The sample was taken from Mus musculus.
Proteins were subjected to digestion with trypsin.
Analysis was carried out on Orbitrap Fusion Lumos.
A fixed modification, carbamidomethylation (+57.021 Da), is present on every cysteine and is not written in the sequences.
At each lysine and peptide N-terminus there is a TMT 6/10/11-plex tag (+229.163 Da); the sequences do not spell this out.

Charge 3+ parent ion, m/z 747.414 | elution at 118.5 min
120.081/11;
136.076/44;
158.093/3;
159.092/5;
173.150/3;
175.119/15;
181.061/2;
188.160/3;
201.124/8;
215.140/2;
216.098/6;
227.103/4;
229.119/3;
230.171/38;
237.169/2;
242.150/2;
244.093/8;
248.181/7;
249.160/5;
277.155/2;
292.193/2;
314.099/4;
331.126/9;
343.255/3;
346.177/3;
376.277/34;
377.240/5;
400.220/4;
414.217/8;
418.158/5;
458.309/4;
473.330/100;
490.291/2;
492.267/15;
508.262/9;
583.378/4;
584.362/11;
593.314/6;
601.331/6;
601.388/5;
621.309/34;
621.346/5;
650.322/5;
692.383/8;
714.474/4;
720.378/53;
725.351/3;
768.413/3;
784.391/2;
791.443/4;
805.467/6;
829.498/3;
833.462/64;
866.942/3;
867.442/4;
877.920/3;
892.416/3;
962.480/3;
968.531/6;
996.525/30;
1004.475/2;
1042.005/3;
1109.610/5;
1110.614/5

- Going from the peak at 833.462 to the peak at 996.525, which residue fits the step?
  The interval measures 163.063 and matches tyrosine (Y), residue mass 163.063.

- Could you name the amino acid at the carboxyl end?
  Lysine [K].

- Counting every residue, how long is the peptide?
  15 residues long.

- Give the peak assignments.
  120.081	F immonium
136.076	Y immonium
201.124	internal-LS
216.098	internal-SQ
229.119	internal-EV
230.171	cleaved tag
237.169	y2++
242.150	internal-LQ
244.093	internal-QD
249.160	internal-LY-CO
277.155	internal-LY
331.126	internal-SQD
376.277	y1
377.240	b1
418.158	internal-SSQD
473.330	y2
492.267	b2
583.378	y3-H2O
584.362	y3-NH3
593.314	a3
601.388	y3
621.309	b3
692.383	a4
714.474	y4
720.378	b4
805.467	a5
829.498	y5
833.462	b5
968.531	a6
996.525	b6
1109.610	b7
1110.614	b7 isotope

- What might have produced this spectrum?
  FDEVLYLSSQDLQPK [very high, 99%]

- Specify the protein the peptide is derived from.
  Probable arginine--tRNA ligase, mitochondrial (Rars2, Q3U186), residues 505 to 519.

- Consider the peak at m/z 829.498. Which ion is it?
  At m/z 829.498 the ion is y5, which denotes the last 5 residues (DLQPK), charge 1+.

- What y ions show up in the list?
  y1, y2, y3, y4 and y5.